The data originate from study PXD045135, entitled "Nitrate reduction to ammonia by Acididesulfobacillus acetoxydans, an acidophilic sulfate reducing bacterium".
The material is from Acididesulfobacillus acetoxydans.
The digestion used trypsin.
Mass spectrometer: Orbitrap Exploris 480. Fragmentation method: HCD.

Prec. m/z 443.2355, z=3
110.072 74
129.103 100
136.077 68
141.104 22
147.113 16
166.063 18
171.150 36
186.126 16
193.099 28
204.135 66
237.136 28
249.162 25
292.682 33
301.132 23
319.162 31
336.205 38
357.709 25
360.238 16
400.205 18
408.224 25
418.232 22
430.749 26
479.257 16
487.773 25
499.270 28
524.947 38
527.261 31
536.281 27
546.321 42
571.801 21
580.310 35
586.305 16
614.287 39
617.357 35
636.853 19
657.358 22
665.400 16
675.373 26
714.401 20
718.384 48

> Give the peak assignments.
147.11 (y1+ +K), 360.24 (y3+ +GR), 546.32 (y4+ +W), 617.36 (y5+ +A), 714.40 (y6+ +P), 357.71 (y6++), 586.31 (y11++), 527.26 (b5+), 614.29 (b6+ +S), 129.10 (y1-H2O+)

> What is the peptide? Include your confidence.
- RESPGSPAWGRK (0.99)
Probable co-eluting peptide: VVHYLANNGKEKVDGK/4 at m/z 443.49, with 204.14 (y2+), 319.16 (y3+), 336.21 (b3+), 418.23 (y4+), 499.27 (b4+), 675.37 (y6+)